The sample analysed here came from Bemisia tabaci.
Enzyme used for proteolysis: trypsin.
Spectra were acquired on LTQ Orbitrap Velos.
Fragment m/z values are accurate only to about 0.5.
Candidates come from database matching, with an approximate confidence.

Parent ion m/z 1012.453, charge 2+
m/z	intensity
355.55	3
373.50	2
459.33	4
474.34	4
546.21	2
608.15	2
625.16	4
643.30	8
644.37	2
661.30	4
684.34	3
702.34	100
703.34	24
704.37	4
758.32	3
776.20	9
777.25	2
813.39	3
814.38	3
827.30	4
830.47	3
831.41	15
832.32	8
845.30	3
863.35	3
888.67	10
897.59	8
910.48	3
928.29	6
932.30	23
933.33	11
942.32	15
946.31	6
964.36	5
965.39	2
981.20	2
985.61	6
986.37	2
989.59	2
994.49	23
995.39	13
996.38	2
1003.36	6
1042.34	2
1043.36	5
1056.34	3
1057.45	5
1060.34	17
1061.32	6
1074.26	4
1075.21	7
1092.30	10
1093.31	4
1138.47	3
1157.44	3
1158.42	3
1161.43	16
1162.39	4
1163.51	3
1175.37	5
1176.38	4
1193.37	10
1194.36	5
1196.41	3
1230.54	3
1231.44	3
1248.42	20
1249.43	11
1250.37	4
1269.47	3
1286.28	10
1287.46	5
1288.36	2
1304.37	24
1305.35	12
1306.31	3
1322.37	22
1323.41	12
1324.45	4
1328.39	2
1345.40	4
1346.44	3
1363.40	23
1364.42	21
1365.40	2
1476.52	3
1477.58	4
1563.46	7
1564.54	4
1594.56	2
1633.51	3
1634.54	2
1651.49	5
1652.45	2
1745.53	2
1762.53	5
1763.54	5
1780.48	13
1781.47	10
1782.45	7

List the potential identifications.
TETESLDSTQTEPMTEPK
Match probability: 0.99
Could also be: nothing close

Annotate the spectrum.
702.34 -> y6, 831.41 -> y7 +E, 932.30 -> y8 +T, 1060.34 -> y9 +Q, 1161.43 -> y10 +T, 1248.42 -> y11 +S, 1363.40 -> y12 +D, 1476.52 -> y13 +L, 661.30 -> b6, 776.20 -> b7 +D, 863.35 -> b8 +S, 964.36 -> b9 +T, 1092.30 -> b10 +Q, 1193.37 -> b11 +T, 1322.37 -> b12 +E, 1651.49 -> b15 +PMT, 1780.48 -> b16 +E, 1042.34 -> y9-H2O, 1043.36 -> y9-NH3, 1345.40 -> y12-H2O, 643.30 -> b6-H2O, 758.32 -> b7-H2O, 845.30 -> b8-H2O, 946.31 -> b9-H2O, 1074.26 -> b10-H2O, 1075.21 -> b10-NH3, 1175.37 -> b11-H2O, 1304.37 -> b12-H2O, 1633.51 -> b15-H2O, 1762.53 -> b16-H2O, 1003.36 -> prec-H2O++, 644.37 -> b6-H2O M+1, 703.34 -> y6 M+1, 777.25 -> b7 M+1, 832.32 -> y7 M+1, 933.33 -> y8 M+1, 965.39 -> b9 M+1, 1061.32 -> y9 M+1, 1093.31 -> b10 M+1, 1162.39 -> y10 M+1, 1194.36 -> b11 M+1, 1249.43 -> y11 M+1, 1323.41 -> b12 M+1, 1364.42 -> y12 M+1, 1652.45 -> b15 M+1, 1781.47 -> b16 M+1

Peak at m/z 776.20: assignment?
m/z 776.20 is assigned as b7, that is, the first 7 residues (TETESLD), charge 1+.

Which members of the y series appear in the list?
y6, y7, y8, y9, y10, y11, y12 and y13.